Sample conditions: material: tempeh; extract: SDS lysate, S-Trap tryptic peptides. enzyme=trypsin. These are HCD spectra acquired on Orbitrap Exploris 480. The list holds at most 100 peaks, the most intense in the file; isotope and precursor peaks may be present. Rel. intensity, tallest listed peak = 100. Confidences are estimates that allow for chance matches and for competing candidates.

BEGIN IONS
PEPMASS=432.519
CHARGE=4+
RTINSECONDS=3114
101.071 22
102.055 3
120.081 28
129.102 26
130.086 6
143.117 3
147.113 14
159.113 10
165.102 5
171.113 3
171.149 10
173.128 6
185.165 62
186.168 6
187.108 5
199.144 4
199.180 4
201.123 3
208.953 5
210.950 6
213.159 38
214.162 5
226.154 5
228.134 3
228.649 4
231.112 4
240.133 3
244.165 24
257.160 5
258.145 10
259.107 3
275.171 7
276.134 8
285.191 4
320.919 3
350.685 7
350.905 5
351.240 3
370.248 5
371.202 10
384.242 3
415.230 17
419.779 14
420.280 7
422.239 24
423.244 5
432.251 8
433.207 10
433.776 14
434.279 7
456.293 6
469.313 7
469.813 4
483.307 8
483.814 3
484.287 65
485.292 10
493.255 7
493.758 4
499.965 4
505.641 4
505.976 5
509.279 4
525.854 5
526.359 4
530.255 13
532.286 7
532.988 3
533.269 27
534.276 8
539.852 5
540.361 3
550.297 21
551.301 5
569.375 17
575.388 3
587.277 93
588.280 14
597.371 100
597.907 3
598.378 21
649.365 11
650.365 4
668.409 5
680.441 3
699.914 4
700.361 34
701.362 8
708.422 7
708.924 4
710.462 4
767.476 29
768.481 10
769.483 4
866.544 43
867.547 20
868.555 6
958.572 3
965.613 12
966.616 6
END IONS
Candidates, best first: {"LVVSKNKPLVVQFQK": 0.99}
PTMs: none
Chemical formula: C81H139N21O20
Theoretical neutral mass: 1726.0505 Da
Share of listed intensity explained: 37%
Cleavages seen: 9 of 14
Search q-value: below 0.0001
Observed mass: 1726.047 Da
Order not shown by the fragments: L1-V2, S4-K7, L9-V10
Peaks accounted for: 101.071 imm Q | 120.081 imm F | 129.102 y1-H2O | 130.086 y1-NH3 | 147.113 y1 | 185.165 a2 | 186.168 a2 13C | 213.159 b2 | 214.162 b2 13C | 257.160 y2-H2O | 258.145 y2-NH3 | 275.171 y2 | 422.239 y3 | 423.244 y3 13C | 505.641 y13 3+ | 505.976 y13 3+ 13C | 532.286 y4-H2O | 533.269 y4-NH3 | 534.276 y4-NH3 13C | 539.852 b10 2+ | 550.297 y4 | 551.301 y4 13C | 649.365 y5 | 650.365 y5 13C | 699.914 y12-NH3 2+ | 708.422 y12 2+ | 708.924 y12 2+ 13C | 866.544 b8 | 867.547 b8 13C | 868.555 b8 13C2 | 958.572 y8